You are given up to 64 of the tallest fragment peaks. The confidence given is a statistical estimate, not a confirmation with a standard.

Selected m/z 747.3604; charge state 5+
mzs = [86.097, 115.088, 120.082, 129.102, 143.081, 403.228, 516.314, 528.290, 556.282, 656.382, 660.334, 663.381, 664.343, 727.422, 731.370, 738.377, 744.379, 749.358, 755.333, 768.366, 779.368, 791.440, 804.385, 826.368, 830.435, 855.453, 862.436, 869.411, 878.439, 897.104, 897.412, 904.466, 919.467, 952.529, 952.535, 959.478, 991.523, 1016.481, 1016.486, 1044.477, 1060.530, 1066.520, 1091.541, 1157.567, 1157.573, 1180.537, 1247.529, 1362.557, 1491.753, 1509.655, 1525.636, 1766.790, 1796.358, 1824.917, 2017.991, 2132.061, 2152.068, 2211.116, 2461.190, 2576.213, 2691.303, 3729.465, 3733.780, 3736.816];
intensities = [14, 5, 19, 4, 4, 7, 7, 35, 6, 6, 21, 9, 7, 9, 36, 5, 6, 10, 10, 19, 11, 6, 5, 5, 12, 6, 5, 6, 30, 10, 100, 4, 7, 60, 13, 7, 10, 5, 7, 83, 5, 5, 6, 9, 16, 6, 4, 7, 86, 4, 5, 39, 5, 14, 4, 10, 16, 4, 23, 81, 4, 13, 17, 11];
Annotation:
  528.290 y5
  656.382 y6
  727.422 y7
  952.529 y9
  2132.061 y19
  1066.520 y19(2+)
  744.379 y20(3+)
  2461.190 y22
  2576.213 y23
  897.104 y24(3+)
  143.081 b2
  556.282 b6
  768.366 b8
  897.412 b9
  1044.477 b10
  1157.567 b11
  115.088 a2
  869.411 a9
  1016.481 a10
  86.097 Imm-L/I
  120.082 Imm-F
Putative peptide: AAADRAPDEFLDDDVDNFGNRVDYVPQAKPAQGR (good, 90%)
Molecular formula: C160H242N48O56
Monoisotopic mass: 3731.7564 Da
Precursor error: +2.5 ppm
Cleavages seen: 13 of 33
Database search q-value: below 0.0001
Stretches of unproven order: A3-A6, P7-D8, D16-V25, P26-Q27, P30-R34

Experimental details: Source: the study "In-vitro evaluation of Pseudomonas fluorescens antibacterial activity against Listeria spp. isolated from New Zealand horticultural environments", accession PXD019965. Sampled organism(s): Pseudomonas fluorescens. Sample conditions: material: cells; medium: BHI broth; time: 24 h growth; extract: whole-cell lysate, tryptic digest. Proteins were digested with trypsin. Instrument | TripleTOF 6600.